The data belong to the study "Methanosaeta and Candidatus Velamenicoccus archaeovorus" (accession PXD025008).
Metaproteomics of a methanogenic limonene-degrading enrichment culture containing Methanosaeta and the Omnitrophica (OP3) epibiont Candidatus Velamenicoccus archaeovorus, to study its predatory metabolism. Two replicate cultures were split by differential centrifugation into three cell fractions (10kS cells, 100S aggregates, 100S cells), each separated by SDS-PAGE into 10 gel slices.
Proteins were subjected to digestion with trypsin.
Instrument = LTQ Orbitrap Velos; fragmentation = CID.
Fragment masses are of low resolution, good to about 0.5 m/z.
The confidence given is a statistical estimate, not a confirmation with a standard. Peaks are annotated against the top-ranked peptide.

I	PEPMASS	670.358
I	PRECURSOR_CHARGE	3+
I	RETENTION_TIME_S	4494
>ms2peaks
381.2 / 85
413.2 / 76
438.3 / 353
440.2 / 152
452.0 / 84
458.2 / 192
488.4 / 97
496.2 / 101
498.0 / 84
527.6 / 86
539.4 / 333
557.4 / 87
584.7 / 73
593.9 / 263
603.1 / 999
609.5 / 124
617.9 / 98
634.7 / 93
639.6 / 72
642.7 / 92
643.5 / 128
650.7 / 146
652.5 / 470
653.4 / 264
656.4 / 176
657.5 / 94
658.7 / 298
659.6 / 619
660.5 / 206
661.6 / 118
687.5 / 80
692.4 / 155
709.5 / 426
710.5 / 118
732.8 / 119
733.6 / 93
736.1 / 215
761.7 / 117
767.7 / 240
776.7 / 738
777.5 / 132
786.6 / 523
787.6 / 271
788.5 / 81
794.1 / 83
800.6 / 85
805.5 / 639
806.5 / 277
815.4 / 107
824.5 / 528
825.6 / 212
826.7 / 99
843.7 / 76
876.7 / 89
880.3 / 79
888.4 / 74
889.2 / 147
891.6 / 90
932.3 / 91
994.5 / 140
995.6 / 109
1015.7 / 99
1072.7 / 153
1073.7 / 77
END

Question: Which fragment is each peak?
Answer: 381.2 y3 +FSK | 438.3 y4 +G | 539.4 y5 +T | 652.5 y6 +I | 709.5 y7 +G | 824.5 y8 +D | 994.5 y10 +GI | 498.0 y10++ | 603.1 y12++ +PI | 659.6 y13++ +L | 776.7 y15++ +SF | 876.7 y17++ +TV | 458.2 b5 | 805.5 b8 +SFL | 1015.7 b10 +PI | 1072.7 b11 +G | 736.1 b15++ | 786.6 b16++ +T | 888.4 b18++ +GF | 440.2 b5-H2O | 692.4 b7 or y7-NH3 | 932.3 b19++ or y18-H2O++ | 653.4 y6 iso1 | 710.5 y7 iso1 | 806.5 b8 iso1 | 825.6 y8 iso1 | 995.6 y10 iso1 | 1073.7 b11 iso1

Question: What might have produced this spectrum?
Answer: AGETVSFLPIGIDGITGFSK
Conf.: 99%
Not ruled out: -